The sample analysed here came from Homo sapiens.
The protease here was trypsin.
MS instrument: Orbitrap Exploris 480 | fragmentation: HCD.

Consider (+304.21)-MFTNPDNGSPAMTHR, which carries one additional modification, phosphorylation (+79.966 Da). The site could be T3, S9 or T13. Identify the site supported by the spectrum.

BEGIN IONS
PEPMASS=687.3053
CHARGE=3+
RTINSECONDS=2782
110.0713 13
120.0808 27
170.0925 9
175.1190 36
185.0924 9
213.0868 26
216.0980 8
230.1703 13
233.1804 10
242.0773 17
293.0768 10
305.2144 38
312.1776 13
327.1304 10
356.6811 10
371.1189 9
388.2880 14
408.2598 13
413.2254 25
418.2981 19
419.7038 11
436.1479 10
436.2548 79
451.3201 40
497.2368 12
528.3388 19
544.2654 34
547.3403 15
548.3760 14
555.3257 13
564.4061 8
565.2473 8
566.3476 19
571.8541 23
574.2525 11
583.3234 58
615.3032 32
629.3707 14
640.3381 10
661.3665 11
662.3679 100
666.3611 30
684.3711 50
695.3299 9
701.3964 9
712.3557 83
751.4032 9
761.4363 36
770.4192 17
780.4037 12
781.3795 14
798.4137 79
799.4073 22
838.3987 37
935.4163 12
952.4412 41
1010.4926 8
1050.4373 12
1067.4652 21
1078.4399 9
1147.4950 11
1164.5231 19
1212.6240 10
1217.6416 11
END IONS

Compatible with y4 at 544.2654, y5 at 615.3032 and y6 at 712.3557: S9. Not compatible: T13. What is seen for b3 at 684.3711, b4 at 798.4137 and b6 at 1010.4926 fits S9 and does not fit T3. Modification site S9, peptide (+304.21)-MFTNPDNGS(+79.97)PAMTHR.

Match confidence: almost certain
Peaks accounted for:
110.0713: imm. H
120.0808: imm. F
175.1190: y1
185.0924: int PD-CO
213.0868: int PD
216.0980: int TN
305.2144: tag ion
312.1776: y2
327.1304: int NPD
356.6811: y6++
408.2598: a1
413.2254: y3
419.7038: y8-H3PO4++
436.2548: b1
544.2654: y4
555.3257: a2
583.3234: b2
615.3032: y5
666.3611: b3-H2O
684.3711: b3
695.3299: y6-NH3
712.3557: y6
770.4192: a4
780.4037: b4-H2O
781.3795: b4-NH3
798.4137: b4
838.3987: y8-H3PO4
952.4412: y9-H3PO4
1010.4926: b6
1067.4652: y10-H3PO4
1164.5231: b8-NH3